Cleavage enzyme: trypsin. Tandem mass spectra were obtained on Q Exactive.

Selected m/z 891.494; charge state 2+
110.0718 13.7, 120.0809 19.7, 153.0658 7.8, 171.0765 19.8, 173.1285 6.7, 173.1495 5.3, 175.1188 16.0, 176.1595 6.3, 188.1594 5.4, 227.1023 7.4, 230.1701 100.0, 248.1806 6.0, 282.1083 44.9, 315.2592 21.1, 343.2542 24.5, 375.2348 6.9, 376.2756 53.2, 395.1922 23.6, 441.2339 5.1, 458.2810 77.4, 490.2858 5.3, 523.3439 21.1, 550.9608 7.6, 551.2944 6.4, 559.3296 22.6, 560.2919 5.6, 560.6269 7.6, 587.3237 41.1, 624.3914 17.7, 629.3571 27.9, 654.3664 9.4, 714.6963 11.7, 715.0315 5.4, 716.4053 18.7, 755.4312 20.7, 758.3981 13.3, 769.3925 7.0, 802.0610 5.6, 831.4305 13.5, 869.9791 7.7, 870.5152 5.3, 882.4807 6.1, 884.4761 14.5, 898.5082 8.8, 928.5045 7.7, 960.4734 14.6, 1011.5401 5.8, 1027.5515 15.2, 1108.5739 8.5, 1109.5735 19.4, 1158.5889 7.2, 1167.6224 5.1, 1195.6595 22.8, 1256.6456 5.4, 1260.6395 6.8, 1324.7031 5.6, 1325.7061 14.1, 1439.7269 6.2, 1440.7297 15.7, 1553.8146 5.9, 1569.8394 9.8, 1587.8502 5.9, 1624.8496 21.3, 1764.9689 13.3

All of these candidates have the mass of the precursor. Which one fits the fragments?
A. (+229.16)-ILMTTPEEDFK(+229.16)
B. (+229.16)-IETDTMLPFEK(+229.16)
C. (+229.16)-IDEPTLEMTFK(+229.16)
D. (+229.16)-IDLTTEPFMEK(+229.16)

The answer is C.

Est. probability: 0.99
Explained peaks:
imm F	120.08
int(EP)	227.10
whole tag	230.17
a1	315.26
b1	343.25
y1	376.28
int(EPTL)	441.23
b2	458.28
y2	523.34
a3	559.33
b3	587.32
y3	624.39
y4	755.43
a6	870.52
parent-H2O++	882.48
y5	884.48
b6	898.51
b7	1027.55
b8	1158.59
y8	1195.66
y9	1324.70
y10	1439.73